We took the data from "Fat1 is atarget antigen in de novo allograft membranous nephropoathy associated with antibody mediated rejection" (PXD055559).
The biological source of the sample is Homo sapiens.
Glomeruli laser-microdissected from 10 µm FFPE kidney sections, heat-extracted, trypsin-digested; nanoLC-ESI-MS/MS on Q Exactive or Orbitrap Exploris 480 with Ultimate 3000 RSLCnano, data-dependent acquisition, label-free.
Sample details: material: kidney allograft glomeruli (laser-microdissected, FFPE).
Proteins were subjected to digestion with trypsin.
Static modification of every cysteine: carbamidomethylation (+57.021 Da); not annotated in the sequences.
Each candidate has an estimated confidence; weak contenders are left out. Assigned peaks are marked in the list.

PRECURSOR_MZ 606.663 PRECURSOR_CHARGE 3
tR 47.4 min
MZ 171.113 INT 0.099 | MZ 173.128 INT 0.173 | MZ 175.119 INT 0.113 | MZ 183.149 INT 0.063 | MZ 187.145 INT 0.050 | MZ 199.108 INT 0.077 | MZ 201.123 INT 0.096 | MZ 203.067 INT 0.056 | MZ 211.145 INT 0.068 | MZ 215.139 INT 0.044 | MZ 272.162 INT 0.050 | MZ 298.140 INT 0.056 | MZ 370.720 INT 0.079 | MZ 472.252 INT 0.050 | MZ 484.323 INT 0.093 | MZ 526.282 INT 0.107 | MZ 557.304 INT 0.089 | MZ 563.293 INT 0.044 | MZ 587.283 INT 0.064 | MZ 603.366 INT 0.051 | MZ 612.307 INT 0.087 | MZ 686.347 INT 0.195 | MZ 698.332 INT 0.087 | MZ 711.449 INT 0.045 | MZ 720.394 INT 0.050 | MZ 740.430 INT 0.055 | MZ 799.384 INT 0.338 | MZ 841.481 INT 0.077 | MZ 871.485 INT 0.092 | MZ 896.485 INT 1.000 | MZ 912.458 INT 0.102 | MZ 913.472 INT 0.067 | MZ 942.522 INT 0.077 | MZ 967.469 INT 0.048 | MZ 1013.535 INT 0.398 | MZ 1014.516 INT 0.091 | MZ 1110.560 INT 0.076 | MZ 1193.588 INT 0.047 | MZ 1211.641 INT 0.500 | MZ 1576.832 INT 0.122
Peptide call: no reliable match
Measured neutral mass: 1816.967 Da